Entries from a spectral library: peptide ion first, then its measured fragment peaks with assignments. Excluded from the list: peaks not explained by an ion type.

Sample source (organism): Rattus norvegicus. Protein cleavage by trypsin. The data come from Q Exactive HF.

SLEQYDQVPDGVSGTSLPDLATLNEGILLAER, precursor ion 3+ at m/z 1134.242
173.128, 0.069 = a2; 175.119, 0.100 = y1; 201.123, 0.068 = b2
213.087, 0.154 = int. PD; 258.109, 0.059 = int. EQ; 270.109, 0.077 = int. PDG
304.162, 0.052 = y2; 326.171, 0.122 = int. LPD; 369.179, 0.105 = int. VPDG
375.199, 0.126 = y3; 397.208, 0.057 = int. PDLA; 407.156, 0.082 = int. QYD
458.225, 0.074 = b4; 488.283, 0.100 = y4; 601.367, 0.155 = y5
621.289, 0.067 = b5; 736.315, 0.056 = b6; 771.473, 0.302 = y7
846.357, 0.062 = b7-H2O; 864.373, 0.093 = b7; 900.515, 0.147 = y8
945.427, 0.129 = b8-H2O; 963.442, 0.242 = b8; 1014.558, 0.488 = y9
1127.643, 0.265 = y10; 1228.691, 0.464 = y11; 1299.728, 0.347 = y12
1412.812, 0.165 = y13; 1527.840, 0.072 = y14; 1606.875, 0.165 = y15-H2O
1624.892, 1.000 = y15
Estimated probability: 0.99